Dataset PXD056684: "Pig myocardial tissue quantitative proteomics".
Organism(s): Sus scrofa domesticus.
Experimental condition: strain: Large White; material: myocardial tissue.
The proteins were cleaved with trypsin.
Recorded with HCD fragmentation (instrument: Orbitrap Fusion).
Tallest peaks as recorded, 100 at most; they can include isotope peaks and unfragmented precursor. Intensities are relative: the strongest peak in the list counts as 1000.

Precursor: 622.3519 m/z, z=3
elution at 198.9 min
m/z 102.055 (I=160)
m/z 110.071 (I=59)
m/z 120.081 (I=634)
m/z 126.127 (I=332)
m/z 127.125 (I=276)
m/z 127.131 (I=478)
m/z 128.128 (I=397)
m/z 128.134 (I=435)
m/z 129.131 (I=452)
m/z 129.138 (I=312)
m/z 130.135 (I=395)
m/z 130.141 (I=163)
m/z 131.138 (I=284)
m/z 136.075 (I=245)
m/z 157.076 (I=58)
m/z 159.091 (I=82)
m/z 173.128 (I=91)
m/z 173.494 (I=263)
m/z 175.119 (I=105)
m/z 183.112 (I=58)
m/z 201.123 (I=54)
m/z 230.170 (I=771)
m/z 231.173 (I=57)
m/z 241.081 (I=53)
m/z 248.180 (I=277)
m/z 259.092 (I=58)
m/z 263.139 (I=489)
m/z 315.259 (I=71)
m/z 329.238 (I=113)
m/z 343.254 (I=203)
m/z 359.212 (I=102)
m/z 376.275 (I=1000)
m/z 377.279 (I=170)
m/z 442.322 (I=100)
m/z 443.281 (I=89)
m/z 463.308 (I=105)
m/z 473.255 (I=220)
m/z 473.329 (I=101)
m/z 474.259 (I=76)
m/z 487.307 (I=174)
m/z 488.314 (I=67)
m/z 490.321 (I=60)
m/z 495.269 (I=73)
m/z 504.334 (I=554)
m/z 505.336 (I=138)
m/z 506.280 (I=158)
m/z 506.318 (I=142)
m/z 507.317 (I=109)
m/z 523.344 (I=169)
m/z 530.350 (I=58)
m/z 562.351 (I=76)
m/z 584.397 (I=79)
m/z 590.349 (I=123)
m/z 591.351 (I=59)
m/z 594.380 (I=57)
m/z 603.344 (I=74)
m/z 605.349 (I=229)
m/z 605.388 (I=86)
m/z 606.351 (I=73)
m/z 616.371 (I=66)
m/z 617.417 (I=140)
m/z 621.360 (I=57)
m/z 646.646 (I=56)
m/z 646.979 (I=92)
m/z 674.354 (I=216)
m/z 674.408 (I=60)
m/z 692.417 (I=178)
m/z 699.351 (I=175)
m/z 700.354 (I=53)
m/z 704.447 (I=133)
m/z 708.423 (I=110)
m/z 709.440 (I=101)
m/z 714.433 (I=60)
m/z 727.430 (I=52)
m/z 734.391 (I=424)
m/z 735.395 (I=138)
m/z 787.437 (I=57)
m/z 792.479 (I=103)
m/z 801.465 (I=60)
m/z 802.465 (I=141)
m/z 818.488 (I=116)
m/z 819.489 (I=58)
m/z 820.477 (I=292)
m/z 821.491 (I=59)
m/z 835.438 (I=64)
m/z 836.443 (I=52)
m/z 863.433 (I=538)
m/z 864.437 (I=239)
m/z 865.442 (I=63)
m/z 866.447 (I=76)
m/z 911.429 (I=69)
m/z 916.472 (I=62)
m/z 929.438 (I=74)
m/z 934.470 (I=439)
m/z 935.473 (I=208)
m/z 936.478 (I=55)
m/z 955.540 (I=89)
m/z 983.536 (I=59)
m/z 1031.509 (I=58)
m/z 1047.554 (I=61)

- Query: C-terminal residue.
  That is lysine (K).

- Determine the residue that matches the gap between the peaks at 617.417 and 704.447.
  A gap of 87.030 fits serine (S), residue mass 87.032.

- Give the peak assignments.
  y1 376.275 | intact tag 230.170 | imm(F) 120.081 | y2 504.334 | b5 863.433 | tag reporter 127.131 | tag reporter 129.131 | b6 934.470 | tag reporter 128.134 | b4 734.391 | tag reporter 128.128 | tag reporter 130.135 | tag reporter 126.127 | tag reporter 129.138 | tag reporter 131.138 | tag reporter 127.125 | b5 M+1 864.437 | b3 605.349 | b6 M+1 935.473 | y2-17 487.307 | y1 M+1 377.279 | tag reporter 130.141 | imm(E) 102.055 | b2 506.280 | y3 617.417 | y2 M+1 505.336 | b4 M+1 735.395 | y4 704.447 | y5 818.488 | b1 359.212 | b3 M+1 606.351 | y2-17 M+1 488.314 | a5 835.438 | b5 M+2 865.442 | b7 1047.554 | y5-17 801.465 | y5 M+1 819.489 | intact tag M+1 231.173 | b6 M+2 936.478 | a5 M+1 836.443

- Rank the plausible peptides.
  [TMT6plex]-EFVEEALNSLQK[TMT6plex] 0.99
Further peaks fit a co-eluting peptide: [TMT6plex]-IYVSQYPF/2 at m/z 623.34, with y2 263.139 | b2 506.318 | b3 605.388 | b4 692.417 | b5 820.477 | b6 983.536